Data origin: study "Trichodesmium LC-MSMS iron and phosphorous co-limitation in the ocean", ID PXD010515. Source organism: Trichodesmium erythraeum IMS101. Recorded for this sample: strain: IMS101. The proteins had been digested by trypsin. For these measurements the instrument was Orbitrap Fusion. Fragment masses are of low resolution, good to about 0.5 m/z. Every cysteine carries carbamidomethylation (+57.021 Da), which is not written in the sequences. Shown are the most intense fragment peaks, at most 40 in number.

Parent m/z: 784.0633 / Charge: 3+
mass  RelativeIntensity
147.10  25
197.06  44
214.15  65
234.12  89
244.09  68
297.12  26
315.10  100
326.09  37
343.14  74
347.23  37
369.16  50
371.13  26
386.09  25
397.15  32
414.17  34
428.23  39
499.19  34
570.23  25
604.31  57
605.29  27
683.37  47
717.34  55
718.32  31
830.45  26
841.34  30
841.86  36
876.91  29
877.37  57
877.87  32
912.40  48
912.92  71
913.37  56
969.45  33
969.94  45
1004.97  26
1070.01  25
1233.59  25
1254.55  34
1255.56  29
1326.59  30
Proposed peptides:
  VNEALAAGADLAGSEELIEQISK plus a sodium ion in place of a proton (+21.982 Da), site not determined	probable, 90%
Measured neutral mass: 2349.168 Da
Assigned peaks:
| m/z | ion |
|---|---|
| 147.10 | y1 |
| 197.06 | b2-NH3 |
| 214.15 | b2 |
| 234.12 | y2 |
| 315.10 | a3 |
| 326.09 | b3-NH3 |
| 343.14 | b3 |
| 347.23 | y3 |
| 386.09 | a4 |
| 397.15 | b4-NH3 |
| 414.17 | b4 |
| 570.23 | a6 |
| 604.31 | y5 |
| 605.29 | y5 M+1 |
| 717.34 | y6 |
| 718.32 | y6 M+1 |
| 830.45 | y7 |
| 841.86 | y16++ |
| 877.37 | y17++ |
| 912.92 | y18++ |
| 969.45 | y19++ |
| 1004.97 | y20++ |
| 1254.55 | y11 |
| 1255.56 | y11 M+1 |